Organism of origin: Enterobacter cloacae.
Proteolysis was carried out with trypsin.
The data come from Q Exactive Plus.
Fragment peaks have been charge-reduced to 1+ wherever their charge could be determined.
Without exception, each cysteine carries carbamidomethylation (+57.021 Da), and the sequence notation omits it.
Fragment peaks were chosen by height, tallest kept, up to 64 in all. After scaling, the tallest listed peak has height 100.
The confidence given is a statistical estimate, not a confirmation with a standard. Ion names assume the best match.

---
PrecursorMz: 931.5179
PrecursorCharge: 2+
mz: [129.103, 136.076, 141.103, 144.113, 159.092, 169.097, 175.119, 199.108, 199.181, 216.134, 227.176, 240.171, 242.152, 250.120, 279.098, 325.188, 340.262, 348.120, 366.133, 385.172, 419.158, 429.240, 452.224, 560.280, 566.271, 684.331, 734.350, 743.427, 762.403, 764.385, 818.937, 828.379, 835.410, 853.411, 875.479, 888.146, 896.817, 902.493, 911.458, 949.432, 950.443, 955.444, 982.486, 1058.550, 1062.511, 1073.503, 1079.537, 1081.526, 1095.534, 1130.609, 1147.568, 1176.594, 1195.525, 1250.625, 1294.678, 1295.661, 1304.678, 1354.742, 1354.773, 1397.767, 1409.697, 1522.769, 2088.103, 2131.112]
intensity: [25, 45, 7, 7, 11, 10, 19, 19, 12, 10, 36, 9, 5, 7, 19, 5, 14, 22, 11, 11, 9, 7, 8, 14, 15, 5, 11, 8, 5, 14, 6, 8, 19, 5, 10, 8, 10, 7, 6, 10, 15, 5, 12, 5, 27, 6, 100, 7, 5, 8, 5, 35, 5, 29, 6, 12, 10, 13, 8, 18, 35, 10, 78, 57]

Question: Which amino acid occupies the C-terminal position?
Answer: Arginine, symbol R.

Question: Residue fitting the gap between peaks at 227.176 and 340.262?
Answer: Peak-to-peak difference 113.086; matches leucine or isoleucine (L/I), residue mass 113.084.

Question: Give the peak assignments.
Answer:
y1: 175.119
y7: 835.410
y8: 982.486
y9: 1079.537
y11: 1294.678
y12: 1409.697
y13: 1522.769
b2: 227.176
b3: 340.262
y9-NH3: 1062.511
a2: 199.181
int IIDS: 429.240

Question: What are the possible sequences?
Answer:
  ILIIDSKPFSETLTER	99%

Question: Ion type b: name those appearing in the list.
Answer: b2 and b3.

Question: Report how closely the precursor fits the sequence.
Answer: The calculated m/z equals 931.5171; accordingly, the error equals +0.8 ppm.

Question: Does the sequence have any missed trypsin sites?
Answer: There are none.

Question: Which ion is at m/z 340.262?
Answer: The peak at m/z 340.262 is assigned to b3, which represents the first 3 residues (ILI), charge 1+.